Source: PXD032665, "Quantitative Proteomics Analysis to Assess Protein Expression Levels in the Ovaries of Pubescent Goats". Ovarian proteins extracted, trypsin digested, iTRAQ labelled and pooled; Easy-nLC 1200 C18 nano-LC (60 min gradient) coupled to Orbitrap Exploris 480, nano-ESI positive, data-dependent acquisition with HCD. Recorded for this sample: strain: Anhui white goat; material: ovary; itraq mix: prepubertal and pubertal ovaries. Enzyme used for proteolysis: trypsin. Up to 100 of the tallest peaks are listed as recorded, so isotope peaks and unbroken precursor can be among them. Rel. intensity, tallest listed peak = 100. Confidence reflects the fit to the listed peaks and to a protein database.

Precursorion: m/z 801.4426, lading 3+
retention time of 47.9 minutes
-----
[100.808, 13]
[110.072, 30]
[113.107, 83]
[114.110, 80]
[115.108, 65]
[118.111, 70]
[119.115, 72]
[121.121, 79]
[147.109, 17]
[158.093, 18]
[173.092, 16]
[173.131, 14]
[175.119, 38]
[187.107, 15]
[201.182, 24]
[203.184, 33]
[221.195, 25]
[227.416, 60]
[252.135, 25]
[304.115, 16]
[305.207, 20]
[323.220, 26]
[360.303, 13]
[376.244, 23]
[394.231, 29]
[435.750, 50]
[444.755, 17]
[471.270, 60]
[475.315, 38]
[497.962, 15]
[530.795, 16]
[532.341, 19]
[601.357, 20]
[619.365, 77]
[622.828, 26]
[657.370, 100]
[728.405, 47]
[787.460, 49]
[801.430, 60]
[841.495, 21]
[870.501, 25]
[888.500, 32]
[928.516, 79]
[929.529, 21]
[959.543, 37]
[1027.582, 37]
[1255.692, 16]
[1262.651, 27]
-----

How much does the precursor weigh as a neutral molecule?
Neutral mass: 2401.306 Da; formula: (m/z − 1.00728) × 3.

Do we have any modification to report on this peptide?
Yes, record an iTRAQ 8-plex tag on the N-terminus.

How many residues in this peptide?
It contains 22 residues.

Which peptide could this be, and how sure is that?
(itraq8)-AVGSPATATSDLVSLAPTQGVR, probability 99%

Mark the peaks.
y1 175.12, y6 657.37, y7 728.41, y8 841.50, y9 928.52, y10 1027.58, y12 1255.69, b1 376.24, b2 475.32, b3 532.34, b4 619.37, b6 787.46, b7 888.50, b8 959.54, b11 1262.65, y1-NH3 158.09, b4-H2O 601.36, b7-H2O 870.50, internal AT 173.09, internal VS 187.11, internal TSD 304.12, reporter ion 113.11, reporter ion 114.11, reporter ion 115.11, reporter ion 118.11, reporter ion 119.12, reporter ion 121.12